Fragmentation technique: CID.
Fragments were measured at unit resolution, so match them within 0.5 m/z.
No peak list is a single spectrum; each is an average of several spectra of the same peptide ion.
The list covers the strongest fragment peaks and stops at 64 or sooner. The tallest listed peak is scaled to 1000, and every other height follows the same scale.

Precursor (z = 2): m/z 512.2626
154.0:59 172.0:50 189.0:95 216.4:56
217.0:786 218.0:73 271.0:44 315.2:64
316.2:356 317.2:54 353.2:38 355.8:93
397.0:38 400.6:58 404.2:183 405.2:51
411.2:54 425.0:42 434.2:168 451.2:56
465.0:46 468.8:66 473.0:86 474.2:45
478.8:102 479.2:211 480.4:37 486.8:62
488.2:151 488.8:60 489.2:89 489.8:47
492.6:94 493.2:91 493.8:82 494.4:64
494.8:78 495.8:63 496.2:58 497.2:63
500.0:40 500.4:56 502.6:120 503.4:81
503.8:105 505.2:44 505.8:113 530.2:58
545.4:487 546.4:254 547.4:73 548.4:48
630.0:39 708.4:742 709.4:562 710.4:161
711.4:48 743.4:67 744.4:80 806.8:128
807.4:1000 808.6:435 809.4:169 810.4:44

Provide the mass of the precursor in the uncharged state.
1022.511 Da [(m/z − 1.00728) × 2].

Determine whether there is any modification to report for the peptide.
None.

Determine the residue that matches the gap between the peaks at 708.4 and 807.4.
The step is 99.0; valine (V) has residue mass 99.1 and matches it.

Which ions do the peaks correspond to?
488.2: y4
545.4: y5 +G
708.4: y6 +Y
807.4: y7 +V
404.2: y7^2
217.0: b2 +SE
316.2: b3 +V
479.2: b4 +Y
189.0: a2
451.2: a4
480.4: b4 iso1
808.6: y7 iso1

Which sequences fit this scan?
1) SEVYGPIMK - confident